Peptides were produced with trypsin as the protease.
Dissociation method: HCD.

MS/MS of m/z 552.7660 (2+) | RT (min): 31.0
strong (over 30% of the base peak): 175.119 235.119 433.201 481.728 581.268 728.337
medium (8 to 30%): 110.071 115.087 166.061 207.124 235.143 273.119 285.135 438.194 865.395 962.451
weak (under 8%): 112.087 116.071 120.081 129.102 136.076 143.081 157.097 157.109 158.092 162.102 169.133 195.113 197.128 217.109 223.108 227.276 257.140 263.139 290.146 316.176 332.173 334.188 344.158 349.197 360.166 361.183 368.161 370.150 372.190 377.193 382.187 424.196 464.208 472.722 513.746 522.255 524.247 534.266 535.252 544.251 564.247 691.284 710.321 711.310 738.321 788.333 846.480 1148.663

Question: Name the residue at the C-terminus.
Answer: Arginine [R].

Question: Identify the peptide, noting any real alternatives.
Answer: (+43.01)-VPHFGYADR
How sure: probable, 90%

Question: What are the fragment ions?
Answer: 175.119 y1 | 290.146 y2 | 361.183 y3 | 524.247 y4 | 581.268 y5 | 728.337 y6 | 865.395 y7 | 433.201 y7^2 | 962.451 y8 | 481.728 y8^2 | 143.081 b1 | 377.193 b3 | 157.109 y1-H2O | 158.092 y1-NH3 | 273.119 y2-NH3 | 344.158 y3-NH3 | 564.247 y5-NH3 | 710.321 y6-H2O | 711.310 y6-NH3 | 424.196 y7-H2O^2 | 472.722 y8-H2O^2 | 115.087 a1 | 349.197 a3 | 544.251 parent-NH3^2 | 207.124 int PH-CO | 235.119 int PH | 257.140 int HF-CO | 285.135 int HF | 368.161 int FGY | 382.187 int PHF | 110.071 immonium H | 112.087 immonium R-NH3 | 120.081 immonium F | 136.076 immonium Y

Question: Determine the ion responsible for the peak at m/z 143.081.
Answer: The ion observed at m/z 143.081 is b1. It represents the first residue (V), charge 1+.

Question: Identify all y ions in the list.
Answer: y1, y2, y3, y4, y5, y6, y7 and y8.